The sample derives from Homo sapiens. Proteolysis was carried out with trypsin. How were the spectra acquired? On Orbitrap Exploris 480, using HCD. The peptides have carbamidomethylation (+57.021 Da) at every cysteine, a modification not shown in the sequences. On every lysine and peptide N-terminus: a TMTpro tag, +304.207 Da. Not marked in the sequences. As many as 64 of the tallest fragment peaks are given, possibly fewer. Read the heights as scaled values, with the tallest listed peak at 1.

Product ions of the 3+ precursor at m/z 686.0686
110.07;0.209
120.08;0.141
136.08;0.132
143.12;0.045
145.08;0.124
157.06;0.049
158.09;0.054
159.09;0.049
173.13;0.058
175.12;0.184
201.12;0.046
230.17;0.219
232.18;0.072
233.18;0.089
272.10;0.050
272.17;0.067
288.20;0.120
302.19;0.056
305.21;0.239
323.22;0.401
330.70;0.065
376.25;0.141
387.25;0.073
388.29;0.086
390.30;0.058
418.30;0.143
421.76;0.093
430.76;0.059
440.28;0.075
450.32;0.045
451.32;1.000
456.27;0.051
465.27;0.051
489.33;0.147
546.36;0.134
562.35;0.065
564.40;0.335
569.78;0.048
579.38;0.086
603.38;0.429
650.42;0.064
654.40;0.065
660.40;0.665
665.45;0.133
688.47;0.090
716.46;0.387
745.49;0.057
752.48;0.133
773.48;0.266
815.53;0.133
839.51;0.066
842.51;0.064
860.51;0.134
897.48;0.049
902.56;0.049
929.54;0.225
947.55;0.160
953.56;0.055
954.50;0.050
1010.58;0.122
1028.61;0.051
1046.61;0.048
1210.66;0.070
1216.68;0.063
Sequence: AIGGGLSSVGGGSSTIK (prob. 99%)
Modified residues: only the fixed ones; Elemental formula: C76[13C]14H156N20[15N]4O29; Error: +0.9 ppm; Share of listed intensity explained: 54%; Bond coverage: 15 of 16; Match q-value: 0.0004; Precursor neutral mass: 2055.184 Da; Order not shown by the fragments: none
Assignments: 451.32: y_1 | 564.40: y_2 | 665.45: y_3 | 752.48: y_4 | 839.51: y_5 | 953.56: y_7 | 1010.58: y_8 | 376.25: b_1 | 489.33: b_2 | 546.36: b_3 | 603.38: b_4 | 660.40: b_5 | 773.48: b_6 | 860.51: b_7 | 947.55: b_8 | 1046.61: b_9 | 842.51: b_7-H2O | 929.54: b_8-H2O | 1028.61: b_9-H2O | 745.49: a_6 | 173.13: internal-LS-CO | 201.12: internal-LS | 305.21: whole tag